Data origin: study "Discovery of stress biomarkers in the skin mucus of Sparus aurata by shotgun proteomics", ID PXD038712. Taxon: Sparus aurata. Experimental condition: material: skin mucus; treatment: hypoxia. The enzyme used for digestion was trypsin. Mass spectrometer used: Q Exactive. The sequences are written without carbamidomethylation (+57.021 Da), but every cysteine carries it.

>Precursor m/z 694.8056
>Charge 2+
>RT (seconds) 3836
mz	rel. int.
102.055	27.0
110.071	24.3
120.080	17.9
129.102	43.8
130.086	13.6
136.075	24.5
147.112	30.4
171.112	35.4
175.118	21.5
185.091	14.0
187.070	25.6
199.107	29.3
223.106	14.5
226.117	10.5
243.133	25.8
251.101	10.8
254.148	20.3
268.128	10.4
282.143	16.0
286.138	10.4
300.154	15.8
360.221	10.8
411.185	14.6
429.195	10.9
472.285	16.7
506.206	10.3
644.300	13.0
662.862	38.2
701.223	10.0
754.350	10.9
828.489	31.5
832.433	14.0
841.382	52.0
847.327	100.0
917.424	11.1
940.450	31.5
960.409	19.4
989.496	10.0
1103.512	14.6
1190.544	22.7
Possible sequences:
  EGLELPEDDEDK [75%]
  EGLELPEDDDEK [20%]
More than one sequence is compatible with the scan.
Observed mass: 1387.597 Da
Ions assigned (best match): 847.33: y_7+, 129.10: y_1-H2O+, 147.11: y_1+, 102.06: a_1+, 187.07: b_2+, 960.41: y_8+, 282.14: b_3-H2O+, 300.15: b_3+, 411.19: b_4-H2O+, 130.09: y_1-NH3+, 429.20: b_4+, 506.21: y_4+, 701.22: internal PEDDED
Another precursor seems to contribute: TPSYVSCSFGGVK (2+), giving 199.11: b_2+, 286.14: b_3+, 360.22: y_4+, 754.35: y_7+, 841.38: y_8+, 940.45: y_9+, 1103.51: y_10+, 1190.54: y_11+